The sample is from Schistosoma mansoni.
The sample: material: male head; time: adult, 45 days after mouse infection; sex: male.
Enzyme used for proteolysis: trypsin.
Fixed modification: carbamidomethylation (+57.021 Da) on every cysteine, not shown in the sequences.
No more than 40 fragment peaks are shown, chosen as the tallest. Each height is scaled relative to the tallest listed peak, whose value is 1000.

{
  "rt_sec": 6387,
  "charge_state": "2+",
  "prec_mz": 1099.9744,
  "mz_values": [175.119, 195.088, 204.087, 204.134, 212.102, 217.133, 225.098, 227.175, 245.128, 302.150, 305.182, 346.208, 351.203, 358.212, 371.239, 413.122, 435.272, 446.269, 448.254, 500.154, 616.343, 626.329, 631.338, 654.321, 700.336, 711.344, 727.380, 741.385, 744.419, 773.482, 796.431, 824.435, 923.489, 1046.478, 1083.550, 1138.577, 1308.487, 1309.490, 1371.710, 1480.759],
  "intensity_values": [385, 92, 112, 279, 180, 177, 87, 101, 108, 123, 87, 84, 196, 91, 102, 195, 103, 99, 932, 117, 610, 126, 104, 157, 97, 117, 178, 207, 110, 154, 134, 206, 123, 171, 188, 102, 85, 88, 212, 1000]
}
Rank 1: CDHSSCSFNNVFQPAPFGK
Match confidence: highly likely
Could also be: nothing close
Molecular formula: C95H135N27O30S2; Theoretical neutral mass: 2197.9310 Da; Error: +1.5 ppm; Explained intensity: 34%; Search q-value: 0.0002; Organism: Schistosoma mansoni
Fragment assignments:
y2 204.134
y3 351.203
y4 448.254
y6 616.343
b3 413.122
b4 500.154
y7-NH3 727.380
int(PFG) 302.150